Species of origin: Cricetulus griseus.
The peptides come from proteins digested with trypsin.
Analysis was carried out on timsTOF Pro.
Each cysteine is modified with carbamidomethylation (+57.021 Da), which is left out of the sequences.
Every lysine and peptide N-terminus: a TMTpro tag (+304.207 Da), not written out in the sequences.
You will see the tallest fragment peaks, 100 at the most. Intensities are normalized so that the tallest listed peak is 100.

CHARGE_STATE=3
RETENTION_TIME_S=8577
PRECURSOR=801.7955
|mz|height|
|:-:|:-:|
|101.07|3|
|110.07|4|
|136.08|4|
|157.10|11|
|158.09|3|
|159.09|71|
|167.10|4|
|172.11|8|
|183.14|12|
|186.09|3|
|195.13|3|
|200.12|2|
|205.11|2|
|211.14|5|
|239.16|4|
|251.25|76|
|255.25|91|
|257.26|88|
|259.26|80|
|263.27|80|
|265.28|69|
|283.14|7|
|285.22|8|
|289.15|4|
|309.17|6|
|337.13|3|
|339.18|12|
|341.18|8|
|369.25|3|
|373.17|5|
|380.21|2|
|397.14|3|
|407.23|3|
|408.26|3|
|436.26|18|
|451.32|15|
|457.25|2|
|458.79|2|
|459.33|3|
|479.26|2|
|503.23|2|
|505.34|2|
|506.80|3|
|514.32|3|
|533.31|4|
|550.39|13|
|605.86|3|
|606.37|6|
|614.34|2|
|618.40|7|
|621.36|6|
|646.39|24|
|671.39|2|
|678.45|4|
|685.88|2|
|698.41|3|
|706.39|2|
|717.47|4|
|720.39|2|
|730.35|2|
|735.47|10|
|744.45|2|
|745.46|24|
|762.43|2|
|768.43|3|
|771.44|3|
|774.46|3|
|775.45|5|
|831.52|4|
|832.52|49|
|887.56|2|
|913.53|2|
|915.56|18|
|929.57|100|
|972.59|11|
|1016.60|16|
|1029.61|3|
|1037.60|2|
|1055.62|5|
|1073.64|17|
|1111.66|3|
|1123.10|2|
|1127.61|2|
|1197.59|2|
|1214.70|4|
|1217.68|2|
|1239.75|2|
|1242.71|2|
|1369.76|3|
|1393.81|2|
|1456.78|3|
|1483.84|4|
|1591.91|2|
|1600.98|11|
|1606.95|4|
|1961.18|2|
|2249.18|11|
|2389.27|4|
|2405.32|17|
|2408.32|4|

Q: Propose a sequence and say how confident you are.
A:
- MPIVGLGTWQSPPGQVK 0.99

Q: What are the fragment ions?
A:
451.32 y1 +K
550.39 y2 +V
678.45 y3 +Q
735.47 y4 +G
832.52 y5 +P
929.57 y6 +P
1016.60 y7 +S
436.26 b1 +M
533.31 b2 +P
646.39 b3 +I
745.46 b4 +V
915.56 b6 +GL
972.59 b7 +G
1073.64 b8 +T
1055.62 b8-H2O
1369.76 b10-H2O
1456.78 b11-H2O
408.26 a1
618.40 a3
283.14 internal PGQ
479.26 internal PPGQV
159.09 W immonium

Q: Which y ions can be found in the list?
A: y1, y2, y3, y4, y5, y6 and y7.